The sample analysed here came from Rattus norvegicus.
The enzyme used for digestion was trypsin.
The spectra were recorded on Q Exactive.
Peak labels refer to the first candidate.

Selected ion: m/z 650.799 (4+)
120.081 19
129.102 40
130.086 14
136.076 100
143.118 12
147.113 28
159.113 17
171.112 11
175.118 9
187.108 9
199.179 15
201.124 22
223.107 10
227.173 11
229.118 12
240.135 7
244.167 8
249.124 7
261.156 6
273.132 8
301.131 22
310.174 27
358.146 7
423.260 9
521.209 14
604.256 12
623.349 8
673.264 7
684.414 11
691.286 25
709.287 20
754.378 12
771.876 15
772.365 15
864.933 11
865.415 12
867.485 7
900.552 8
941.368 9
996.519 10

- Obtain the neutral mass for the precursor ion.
  Using (m/z − 1.00728) × 4, the mass is 2599.167 Da.

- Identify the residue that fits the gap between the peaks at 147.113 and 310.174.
  Observed 163.061, residue mass 163.063, matched to tyrosine (Y).

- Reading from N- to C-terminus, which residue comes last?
  Residue: lysine (K).

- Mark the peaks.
  y(1) 147.11 | y(2) 310.17 | y(3) 423.26 | y(5) 623.35 | y(6) 754.38 | y(8) 996.52 | y(13)^2 771.88 | y(15)^2 864.93 | b(2) 301.13 | b(3) 358.15 | b(4) 521.21 | b(6) 709.29 | y(1)-18 129.10 | y(1)-17 130.09 | b(5)-18 604.26 | b(6)-18 691.29 | b(8)-18 941.37 | a(2) 273.13 | int(SV-28) 159.11 | int(SV) 187.11 | immonium Y 136.08

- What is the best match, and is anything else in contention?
  HYGYTSYSVSDSEKEIMAEIYK (near certain, 99%)

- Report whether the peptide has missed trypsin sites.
  Total missed: 1 (after K14).